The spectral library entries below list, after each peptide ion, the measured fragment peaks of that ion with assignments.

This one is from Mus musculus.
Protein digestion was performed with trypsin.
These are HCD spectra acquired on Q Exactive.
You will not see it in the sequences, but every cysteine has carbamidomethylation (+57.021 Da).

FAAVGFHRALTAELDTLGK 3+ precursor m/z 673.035
ion at 143.12, 0.138
ion at 147.11, 0.165 "y1"
ion at 159.09, 0.382
ion at 169.13, 0.097
ion at 185.09, 0.076
ion at 186.12, 0.082 "y2-H2O"
ion at 191.12, 0.473 "a2"
ion at 199.11, 0.077
ion at 204.13, 0.216 "y2"
ion at 207.11, 0.075
ion at 213.09, 0.149
ion at 219.11, 0.581 "b2"
ion at 227.10, 0.086
ion at 284.12, 0.075
ion at 290.15, 0.479 "b3"
ion at 310.18, 0.175
ion at 317.22, 0.073 "y3"
ion at 361.23, 0.086
ion at 418.27, 0.189 "y4"
ion at 577.32, 0.111 "b11-H2O 2+"
ion at 600.33, 0.159 "y17 3+"
ion at 624.01, 0.092 "y18 3+"
ion at 646.38, 0.082 "y6"
ion at 712.90, 0.147 "y13 2+"
ion at 728.88, 0.117
ion at 729.13, 0.071
ion at 755.38, 0.073
ion at 786.43, 0.137 "y14 2+"
ion at 800.43, 0.076
ion at 806.43, 0.082 "y15-NH3 2+"
ion at 814.94, 1.000 "y15 2+"
ion at 846.47, 0.081 "y8"
ion at 851.45, 0.123
ion at 864.48, 0.411 "y16 2+"
ion at 900.00, 0.639 "y17 2+"
ion at 935.52, 0.208 "y18 2+"
ion at 947.50, 0.107 "y9"
ion at 980.48, 0.074
ion at 1109.53, 0.095
ion at 1196.56, 0.079
Estimated probability: 99%